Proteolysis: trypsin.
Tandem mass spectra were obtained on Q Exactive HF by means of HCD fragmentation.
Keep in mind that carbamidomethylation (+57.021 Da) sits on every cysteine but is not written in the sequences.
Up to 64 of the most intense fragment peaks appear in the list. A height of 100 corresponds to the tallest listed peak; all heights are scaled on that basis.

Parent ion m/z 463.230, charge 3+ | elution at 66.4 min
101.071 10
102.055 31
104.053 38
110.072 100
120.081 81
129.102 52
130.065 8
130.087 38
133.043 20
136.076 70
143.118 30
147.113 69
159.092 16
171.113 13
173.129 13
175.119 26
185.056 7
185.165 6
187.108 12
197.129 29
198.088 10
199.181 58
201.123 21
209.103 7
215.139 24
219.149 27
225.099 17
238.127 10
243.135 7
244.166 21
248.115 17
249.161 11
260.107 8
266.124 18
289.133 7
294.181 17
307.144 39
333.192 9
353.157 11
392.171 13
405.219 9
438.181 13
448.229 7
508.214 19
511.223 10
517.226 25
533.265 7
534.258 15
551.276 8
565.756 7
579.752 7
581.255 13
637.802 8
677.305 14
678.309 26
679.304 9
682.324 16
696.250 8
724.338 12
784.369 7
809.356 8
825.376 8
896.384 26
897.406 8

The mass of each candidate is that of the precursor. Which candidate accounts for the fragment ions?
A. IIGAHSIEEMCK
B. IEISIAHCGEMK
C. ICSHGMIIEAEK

The answer is IIGAHSIEEMCK, option A. Matched b and y fragment ions: 8 for A, 3 for B and 2 for C.

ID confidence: 99%
Ions assigned:
m/z 102.055: E immonium
m/z 104.053: M immonium
m/z 110.072: H immonium
m/z 129.102: y1-H2O+
m/z 130.087: y1-NH3+
m/z 133.043: C(cam) immonium
m/z 147.113: y1+
m/z 199.181: a2+
m/z 266.124: int(GAH)
m/z 289.133: y2-H2O+
m/z 307.144: y2+
m/z 353.157: int(GAHS)
m/z 438.181: y3+
m/z 517.226: y8++
m/z 581.255: y10++
m/z 637.802: y11++
m/z 809.356: y6+
m/z 896.384: y7+